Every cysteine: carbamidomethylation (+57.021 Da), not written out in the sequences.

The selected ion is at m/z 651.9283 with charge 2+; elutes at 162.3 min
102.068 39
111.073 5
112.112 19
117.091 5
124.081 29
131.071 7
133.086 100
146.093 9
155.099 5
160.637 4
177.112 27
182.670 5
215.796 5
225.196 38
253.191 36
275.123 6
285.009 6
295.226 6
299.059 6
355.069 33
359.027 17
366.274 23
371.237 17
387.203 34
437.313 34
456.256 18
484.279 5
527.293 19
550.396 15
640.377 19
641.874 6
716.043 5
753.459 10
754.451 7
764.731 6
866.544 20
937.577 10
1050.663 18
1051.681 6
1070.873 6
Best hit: [Delta:H(2)C(2)]-LLLALLLAPSPR, 0.85
Intensity explained: 41% | Cleavages seen: 7 of 11 | Protein match: Proline-, glutamic acid- and leucine-rich protein 1 (Pelp1, Q9DBD5) | Protein's organism: Mus musculus | Precursor neutral mass: 1301.842 Da | Residues the ladder does not order: L1-L2, P9-R12
Ions assigned:
112.112 → a1
225.196 → a2
253.191 → b2
366.274 → b3
437.313 → b4
456.256 → y4
527.293 → y5
550.396 → b5
640.377 → y6
753.459 → y7
866.544 → y8
937.577 → y9
1050.663 → y10

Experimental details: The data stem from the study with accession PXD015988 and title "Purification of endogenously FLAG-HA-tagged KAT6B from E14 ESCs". Organism: Mus musculus. Proteins were cut into peptides with trypsin. Instrument used: Orbitrap Fusion Lumos. Fragmentation used: HCD.